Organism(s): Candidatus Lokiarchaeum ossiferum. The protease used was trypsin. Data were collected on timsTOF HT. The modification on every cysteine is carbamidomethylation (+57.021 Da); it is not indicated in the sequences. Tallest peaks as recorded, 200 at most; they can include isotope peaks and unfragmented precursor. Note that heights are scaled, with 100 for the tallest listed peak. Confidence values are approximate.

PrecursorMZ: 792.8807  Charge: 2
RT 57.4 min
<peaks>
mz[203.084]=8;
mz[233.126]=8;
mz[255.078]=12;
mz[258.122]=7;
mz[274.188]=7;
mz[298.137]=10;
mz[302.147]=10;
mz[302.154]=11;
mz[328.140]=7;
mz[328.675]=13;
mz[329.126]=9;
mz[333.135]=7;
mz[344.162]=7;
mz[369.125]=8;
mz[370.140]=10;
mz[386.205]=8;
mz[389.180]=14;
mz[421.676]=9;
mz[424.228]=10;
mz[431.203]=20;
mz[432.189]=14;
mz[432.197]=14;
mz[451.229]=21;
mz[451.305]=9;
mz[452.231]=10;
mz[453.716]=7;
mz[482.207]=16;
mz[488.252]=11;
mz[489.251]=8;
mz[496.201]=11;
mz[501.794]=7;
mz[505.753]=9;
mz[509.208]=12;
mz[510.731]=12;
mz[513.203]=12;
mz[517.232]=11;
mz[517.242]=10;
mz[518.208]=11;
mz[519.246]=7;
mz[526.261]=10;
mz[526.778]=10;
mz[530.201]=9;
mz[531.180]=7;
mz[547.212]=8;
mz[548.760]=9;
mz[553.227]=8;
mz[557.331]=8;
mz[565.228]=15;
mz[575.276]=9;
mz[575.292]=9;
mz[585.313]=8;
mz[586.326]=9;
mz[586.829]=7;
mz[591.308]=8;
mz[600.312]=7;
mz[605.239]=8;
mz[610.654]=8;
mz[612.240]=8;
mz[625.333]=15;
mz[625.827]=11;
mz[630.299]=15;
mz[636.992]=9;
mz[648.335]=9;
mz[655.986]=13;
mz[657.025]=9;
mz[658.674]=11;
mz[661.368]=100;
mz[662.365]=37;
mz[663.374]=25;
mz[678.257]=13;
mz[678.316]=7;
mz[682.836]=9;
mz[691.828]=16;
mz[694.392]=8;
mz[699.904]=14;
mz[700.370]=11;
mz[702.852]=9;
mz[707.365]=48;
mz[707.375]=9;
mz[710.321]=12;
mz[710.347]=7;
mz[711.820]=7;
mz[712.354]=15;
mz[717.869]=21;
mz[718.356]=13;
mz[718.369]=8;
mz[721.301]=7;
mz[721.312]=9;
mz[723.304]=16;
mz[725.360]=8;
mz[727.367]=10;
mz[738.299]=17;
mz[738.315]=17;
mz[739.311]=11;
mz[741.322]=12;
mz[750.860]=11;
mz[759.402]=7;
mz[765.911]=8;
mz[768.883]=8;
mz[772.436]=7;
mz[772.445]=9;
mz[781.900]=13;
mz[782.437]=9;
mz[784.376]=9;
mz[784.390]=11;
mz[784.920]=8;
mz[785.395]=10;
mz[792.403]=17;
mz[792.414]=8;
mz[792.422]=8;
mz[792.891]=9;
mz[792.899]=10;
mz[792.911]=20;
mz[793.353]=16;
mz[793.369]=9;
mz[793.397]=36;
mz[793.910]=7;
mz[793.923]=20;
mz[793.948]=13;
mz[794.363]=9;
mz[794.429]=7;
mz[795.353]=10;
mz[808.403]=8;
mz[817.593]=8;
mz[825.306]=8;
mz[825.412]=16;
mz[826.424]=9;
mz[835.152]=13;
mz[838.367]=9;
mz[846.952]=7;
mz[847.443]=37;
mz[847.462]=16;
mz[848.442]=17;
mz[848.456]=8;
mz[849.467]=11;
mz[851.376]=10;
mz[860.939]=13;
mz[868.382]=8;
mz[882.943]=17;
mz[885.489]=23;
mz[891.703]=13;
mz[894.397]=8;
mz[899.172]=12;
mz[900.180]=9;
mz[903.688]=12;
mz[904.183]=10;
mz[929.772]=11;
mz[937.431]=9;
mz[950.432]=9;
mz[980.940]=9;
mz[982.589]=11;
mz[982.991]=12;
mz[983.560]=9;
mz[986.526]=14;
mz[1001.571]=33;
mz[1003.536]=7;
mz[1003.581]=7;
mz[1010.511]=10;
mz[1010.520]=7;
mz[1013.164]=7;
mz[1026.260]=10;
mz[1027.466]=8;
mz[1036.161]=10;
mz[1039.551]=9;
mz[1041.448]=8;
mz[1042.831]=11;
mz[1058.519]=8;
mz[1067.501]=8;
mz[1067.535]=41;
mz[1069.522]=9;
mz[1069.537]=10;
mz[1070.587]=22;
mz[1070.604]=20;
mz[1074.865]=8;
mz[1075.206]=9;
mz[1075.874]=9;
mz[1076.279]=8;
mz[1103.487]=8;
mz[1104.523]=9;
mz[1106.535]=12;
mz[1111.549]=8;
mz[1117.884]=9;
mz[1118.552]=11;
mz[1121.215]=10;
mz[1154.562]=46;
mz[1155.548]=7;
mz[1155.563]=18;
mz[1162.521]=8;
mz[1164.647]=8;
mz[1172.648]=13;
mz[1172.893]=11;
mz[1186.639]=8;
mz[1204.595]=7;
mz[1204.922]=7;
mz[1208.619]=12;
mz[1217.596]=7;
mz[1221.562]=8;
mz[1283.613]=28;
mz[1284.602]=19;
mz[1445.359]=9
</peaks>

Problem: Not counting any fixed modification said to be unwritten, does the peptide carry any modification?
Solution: Negative.

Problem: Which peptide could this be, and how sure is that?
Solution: MAVESGYWPLFER [99%]

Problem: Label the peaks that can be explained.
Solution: 451.229 = y3 +FER, 661.368 = y5 +PL, 847.443 = y6 +W, 424.228 = y6^2, 1010.511 = y7 +Y, 505.753 = y7^2, 1067.535 = y8 +G, 1154.562 = y9 +S, 1283.613 = y10 +E, 691.828 = y11^2 +V, 727.367 = y12^2 +A, 203.084 = b2 +MA, 302.154 = b3 +V, 431.203 = b4 +E, 738.315 = b7 +SGY, 682.836 = y11-H2O^2, 718.356 = y12-H2O^2, 710.321 = a7, 784.376 = parent-NH3^2, 452.231 = y3 M+1, 662.365 = y5 M+1, 663.374 = y5 M+2, 848.442 = y6 M+1, 1155.563 = y9 M+1

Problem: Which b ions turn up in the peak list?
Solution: b2, b3, b4 and b7.

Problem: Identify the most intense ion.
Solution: m/z 661.368 is due to y5, that is, the last 5 residues (PLFER), charge 1+.

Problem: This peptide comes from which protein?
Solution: Pyruvate synthase subunit PorB (NEF87_002288, A0ABY6HR71), residues 229 to 241.